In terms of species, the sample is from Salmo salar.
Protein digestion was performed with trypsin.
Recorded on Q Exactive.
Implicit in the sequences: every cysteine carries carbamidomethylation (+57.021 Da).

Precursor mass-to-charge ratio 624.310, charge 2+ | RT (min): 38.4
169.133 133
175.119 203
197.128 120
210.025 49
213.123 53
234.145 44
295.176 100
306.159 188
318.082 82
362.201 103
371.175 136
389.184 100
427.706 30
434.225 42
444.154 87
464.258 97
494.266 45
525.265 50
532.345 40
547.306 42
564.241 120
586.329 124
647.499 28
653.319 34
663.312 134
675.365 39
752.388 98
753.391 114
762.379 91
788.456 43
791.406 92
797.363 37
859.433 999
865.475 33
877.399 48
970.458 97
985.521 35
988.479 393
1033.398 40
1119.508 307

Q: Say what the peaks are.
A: 169.133 int. PV-CO; 175.119 y(1); 197.128 int. PV; 306.159 y(2); 371.175 b(3)-H2O; 389.184 b(3); 564.241 y(4); 663.312 y(5); 762.379 y(6); 859.433 y(7); 970.458 y(8)-H2O; 988.479 y(8); 1119.508 y(9)

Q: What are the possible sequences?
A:
1. KMEPVVEEMR (very strong)

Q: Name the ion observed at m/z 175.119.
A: For m/z 175.119, the assignment is y(1): the last residue (R), charge 1+.

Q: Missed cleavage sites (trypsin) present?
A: 1 found, after K1.

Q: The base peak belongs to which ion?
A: The m/z 859.433 peak is y(7), meaning the last 7 residues (PVVEEMR), charge 1+.

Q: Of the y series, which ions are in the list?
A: y1, y2, y4, y5, y6, y7, y8 and y9.